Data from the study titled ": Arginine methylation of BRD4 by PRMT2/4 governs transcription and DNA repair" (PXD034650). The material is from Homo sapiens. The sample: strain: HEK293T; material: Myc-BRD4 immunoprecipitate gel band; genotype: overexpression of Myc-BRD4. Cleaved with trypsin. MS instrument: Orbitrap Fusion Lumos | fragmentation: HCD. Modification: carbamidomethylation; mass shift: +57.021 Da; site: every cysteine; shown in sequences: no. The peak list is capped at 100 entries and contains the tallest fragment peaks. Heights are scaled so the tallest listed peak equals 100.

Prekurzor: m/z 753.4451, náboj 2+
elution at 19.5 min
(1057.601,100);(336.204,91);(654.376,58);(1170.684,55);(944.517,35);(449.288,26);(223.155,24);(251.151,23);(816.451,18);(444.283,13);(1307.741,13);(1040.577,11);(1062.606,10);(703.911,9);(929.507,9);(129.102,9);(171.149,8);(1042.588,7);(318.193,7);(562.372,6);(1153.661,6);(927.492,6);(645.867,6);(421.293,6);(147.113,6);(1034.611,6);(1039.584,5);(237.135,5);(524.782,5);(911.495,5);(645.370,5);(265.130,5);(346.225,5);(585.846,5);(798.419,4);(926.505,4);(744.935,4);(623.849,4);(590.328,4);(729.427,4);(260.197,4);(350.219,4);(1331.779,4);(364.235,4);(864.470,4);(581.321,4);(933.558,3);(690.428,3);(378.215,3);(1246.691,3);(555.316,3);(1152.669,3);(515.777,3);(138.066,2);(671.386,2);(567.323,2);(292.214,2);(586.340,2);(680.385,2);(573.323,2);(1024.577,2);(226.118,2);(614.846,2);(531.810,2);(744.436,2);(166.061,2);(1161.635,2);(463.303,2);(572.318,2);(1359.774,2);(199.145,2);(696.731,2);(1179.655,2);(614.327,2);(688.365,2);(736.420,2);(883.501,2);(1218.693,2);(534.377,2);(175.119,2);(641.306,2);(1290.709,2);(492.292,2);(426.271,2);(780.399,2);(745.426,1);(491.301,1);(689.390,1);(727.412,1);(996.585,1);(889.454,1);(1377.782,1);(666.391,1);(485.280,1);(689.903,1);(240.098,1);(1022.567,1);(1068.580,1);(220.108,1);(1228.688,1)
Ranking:
* VVHIIQSREPSLK - 0.99
Calculated monoisotopic mass: 1504.8726 Da; Precursor mass error: +2.0 ppm; Matched intensity: 85%; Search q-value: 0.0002; Source protein: Bromodomain-containing protein 4 (BRD4, O60885); Location: 633-645; Protein's organism: Homo sapiens; Stretches of unproven order: P10-S11
Fragment assignments: y1 147.113, y2 260.197, y4 444.283, y5 573.323, y6 729.427, y7 816.451, y8 944.517, y9 1057.601, y10 1170.684, y10^2+ 585.846, y11 1307.741, y11^2+ 654.376, y12^2+ 703.911, b2 199.145, b3 336.204, b4 449.288, b5 562.372, b6 690.428, b8 933.558, b9 1062.606, b9^2+ 531.810, b11 1246.691, b11^2+ 623.849, b12 1359.774, b12^2+ 680.385, y1-H2O 129.102, y4-H2O 426.271, y5-H2O 555.316, y8-H2O 926.505, y8-NH3 927.492, y9-H2O 1039.584, y9-NH3 1040.577, y10-H2O 1152.669, y10-NH3 1153.661, y11-NH3 1290.709, y11-H2O^2+ 645.370, y11-NH3^2+ 645.867, b3-H2O 318.193, b11-H2O 1228.688, b11-H2O^2+ 614.846, b12-H2O^2+ 671.386, a2 171.149, a4 421.293, a5 534.377, a9 1034.611, a11 1218.693, a12 1331.779, precursor-H2O^2+ 744.436, precursor-NH3^2+ 744.935, internal HI-CO 223.155, internal VH 237.135, internal HI 251.151, internal VHI 350.219, internal HII 364.235, internal VHII 463.303, internal IQSR 485.280, internal HIIQ 492.292